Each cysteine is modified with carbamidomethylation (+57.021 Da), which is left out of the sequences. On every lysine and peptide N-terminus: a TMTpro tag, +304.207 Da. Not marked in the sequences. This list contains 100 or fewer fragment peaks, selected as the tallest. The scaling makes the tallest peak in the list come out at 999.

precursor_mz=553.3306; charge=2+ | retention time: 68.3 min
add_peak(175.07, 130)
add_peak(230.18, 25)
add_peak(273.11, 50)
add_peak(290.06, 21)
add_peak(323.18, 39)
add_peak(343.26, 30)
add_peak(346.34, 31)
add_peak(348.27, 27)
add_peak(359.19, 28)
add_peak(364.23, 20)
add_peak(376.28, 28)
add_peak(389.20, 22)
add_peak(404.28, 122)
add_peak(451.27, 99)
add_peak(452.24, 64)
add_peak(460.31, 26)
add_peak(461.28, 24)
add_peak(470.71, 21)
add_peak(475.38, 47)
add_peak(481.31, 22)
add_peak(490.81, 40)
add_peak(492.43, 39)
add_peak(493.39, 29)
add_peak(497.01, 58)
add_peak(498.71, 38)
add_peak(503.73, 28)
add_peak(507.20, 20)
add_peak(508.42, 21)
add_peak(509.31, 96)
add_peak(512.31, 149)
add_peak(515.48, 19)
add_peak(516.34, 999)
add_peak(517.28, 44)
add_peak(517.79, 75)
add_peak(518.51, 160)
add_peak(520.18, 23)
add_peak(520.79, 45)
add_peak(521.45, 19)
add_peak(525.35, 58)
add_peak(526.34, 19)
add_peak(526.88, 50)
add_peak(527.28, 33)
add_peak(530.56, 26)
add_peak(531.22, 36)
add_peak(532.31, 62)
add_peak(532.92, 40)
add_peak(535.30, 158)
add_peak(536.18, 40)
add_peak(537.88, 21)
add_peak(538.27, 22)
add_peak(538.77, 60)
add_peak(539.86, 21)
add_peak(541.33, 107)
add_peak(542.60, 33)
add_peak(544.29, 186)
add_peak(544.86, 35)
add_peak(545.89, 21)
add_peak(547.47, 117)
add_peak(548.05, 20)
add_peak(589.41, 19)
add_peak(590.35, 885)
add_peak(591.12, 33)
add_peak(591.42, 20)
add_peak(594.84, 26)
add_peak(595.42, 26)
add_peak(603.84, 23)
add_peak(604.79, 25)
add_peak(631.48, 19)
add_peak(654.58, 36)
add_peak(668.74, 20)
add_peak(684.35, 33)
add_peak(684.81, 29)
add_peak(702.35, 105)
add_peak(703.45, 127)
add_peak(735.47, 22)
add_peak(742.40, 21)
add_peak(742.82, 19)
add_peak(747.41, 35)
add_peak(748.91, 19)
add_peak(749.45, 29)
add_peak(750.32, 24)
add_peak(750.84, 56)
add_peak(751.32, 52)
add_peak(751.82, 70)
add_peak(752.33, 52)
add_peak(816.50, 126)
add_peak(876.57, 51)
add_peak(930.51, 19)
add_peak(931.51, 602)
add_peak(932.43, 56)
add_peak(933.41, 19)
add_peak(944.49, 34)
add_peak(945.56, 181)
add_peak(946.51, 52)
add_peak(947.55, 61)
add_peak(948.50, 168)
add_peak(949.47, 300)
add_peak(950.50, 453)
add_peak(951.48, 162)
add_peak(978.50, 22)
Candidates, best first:
#1 VADLIDR (0.95)
Mass error: +0.3 ppm | Bond coverage: 6 of 6 | Measured neutral mass: 1104.647 Da
Fragment ions: y4 = 516.34, b3 = 590.35, b6 = 931.51, prec-H2O 2+ = 544.29, y1 = 175.07, b4 = 703.45, b5 = 816.50, b1 = 404.28, y6 = 702.35, b6 iso1 = 932.43, y2-NH3 = 273.11, b2 = 475.38, y4 iso1 = 517.28, y6-H2O = 684.35, a1 = 376.28, y2 = 290.06

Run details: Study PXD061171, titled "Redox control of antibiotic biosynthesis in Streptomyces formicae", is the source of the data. The material is from Streptomyces formicae. Recorded for this sample: material: whole-cell biomass; medium: SFM agar; time: 5 days growth. The protease used was trypsin. Acquisition: CID on Orbitrap Eclipse. The fragment scans are low resolution (about ±0.5 m/z).